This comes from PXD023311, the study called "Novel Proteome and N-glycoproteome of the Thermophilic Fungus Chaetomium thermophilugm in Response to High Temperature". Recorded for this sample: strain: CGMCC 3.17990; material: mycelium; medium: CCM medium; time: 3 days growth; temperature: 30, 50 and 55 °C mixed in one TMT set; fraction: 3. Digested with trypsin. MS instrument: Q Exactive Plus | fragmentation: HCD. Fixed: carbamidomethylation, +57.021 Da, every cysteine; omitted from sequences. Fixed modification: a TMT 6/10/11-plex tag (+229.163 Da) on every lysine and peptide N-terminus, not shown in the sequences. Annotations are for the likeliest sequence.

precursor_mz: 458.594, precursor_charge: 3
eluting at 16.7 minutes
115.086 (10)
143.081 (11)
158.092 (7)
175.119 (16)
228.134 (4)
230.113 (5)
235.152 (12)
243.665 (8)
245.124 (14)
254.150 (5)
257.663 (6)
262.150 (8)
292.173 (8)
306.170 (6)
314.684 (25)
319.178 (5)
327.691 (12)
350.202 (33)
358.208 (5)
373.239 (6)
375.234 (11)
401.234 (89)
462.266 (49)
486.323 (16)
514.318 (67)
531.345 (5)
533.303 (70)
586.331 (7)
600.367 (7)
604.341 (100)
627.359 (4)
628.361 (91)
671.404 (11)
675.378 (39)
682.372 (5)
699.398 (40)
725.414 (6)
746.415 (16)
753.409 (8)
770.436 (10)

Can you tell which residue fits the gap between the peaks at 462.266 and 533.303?
For a gap of 71.037, the match is alanine (A), with residue mass 71.037.

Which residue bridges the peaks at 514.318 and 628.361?
That is a gap of 114.043, so it matches asparagine (N) (residue mass 114.043).

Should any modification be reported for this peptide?
No, nothing to report.

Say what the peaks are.
175.119 is y_1, 262.150 is y_2, 375.234 is y_3, 462.266 is y_4, 533.303 is y_5, 604.341 is y_6, 675.378 is y_7, 746.415 is y_8, 401.234 is b_2, 514.318 is b_3, 628.361 is b_4, 699.398 is b_5, 770.436 is b_6, 158.092 is y_1-NH3, 245.124 is y_2-NH3, 358.208 is y_3-NH3, 586.331 is y_6-H2O, 682.372 is b_5-NH3, 753.409 is b_6-NH3, 373.239 is a_2, 486.323 is a_3, 600.367 is a_4, 671.404 is a_5, 115.086 is internal-AA-CO, 143.081 is internal-AA, 228.134 is internal-NL, 230.113 is internal-AAS

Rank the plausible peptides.
#1 GNLNAAAASLSR [99%]